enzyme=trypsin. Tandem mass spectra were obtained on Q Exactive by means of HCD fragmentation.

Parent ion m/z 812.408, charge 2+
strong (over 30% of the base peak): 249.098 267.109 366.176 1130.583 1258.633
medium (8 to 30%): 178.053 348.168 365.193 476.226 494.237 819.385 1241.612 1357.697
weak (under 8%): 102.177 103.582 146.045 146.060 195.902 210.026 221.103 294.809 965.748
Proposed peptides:
1. EHVQPTLSETAQQR 90%
Modifications: none
Theoretical neutral mass: 1622.8012 Da
Share of listed intensity explained: 86%
Observed mass: 1622.801 Da
Order not fixed by the main ion series: E1-H2, P5-L7, S8-R14
Ions assigned: 1130.583 (y10+); 267.109 (b2+); 249.098 (b2-H2O+); 366.176 (b3+); 1258.633 (y11+); 1357.697 (y12+); 494.237 (b4+); 819.385 (y7+); 1241.612 (y11-NH3+); 348.168 (b3-H2O+); 476.226 (b4-H2O+); 365.193 (int. HVQ)